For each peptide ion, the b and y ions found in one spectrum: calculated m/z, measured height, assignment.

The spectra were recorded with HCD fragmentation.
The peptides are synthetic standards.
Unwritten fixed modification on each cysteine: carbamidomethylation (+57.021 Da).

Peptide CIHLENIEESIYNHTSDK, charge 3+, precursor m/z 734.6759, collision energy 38
147.113	29	y1
262.140	8	y2
274.122	8	b2
294.143	4	y5 2+
327.157	7	b5 2+
349.172	17	y3
384.179	11	b6 2+
411.181	68	b3
432.696	3	y7 2+
440.721	4	b7 2+
450.219	31	y4
489.238	3	y8 2+
505.242	3	b8 2+
524.265	26	b4
587.278	34	y5
653.308	37	b5
701.321	26	y6
767.350	100	b6
864.385	46	y7
880.435	46	b7
977.469	11	y8
1009.477	16	b8
1064.501	13	y9
1138.520	7	b9
1193.543	10	y10
1225.552	2	b10
1322.586	7	y11

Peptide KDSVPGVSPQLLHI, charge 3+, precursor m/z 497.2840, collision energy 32
132.102	4	y1
244.129	20	b2
264.145	1	b5 2+
269.161	52	y2
292.656	3	b6 2+
312.197	2	y5 2+
331.161	4	b3
342.190	4	b7 2+
360.724	100	y6 2+
382.245	19	y3
385.706	14	b8 2+
404.240	23	y7 2+
430.230	25	b4
495.329	19	y4
527.282	2	b5
530.811	4	y10 2+
584.304	82	b6
623.388	15	y5
683.372	43	b7
720.440	58	y6
770.404	11	b8
807.472	19	y7
963.562	1	y9

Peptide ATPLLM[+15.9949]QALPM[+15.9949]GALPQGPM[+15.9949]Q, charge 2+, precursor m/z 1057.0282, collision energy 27
147.076	2	y1
294.112	4	y2
383.229	2	b4
391.165	18	y3
448.186	28	y4
496.313	3	b5
576.245	2	y5
643.348	3	b6
673.297	100	y6
771.407	4	b7
786.381	9	y7
842.444	11	b8
914.440	1	y9
955.528	22	b9
1158.528	24	y11
1271.612	2	y12
1327.675	2	b13
1440.759	4	b14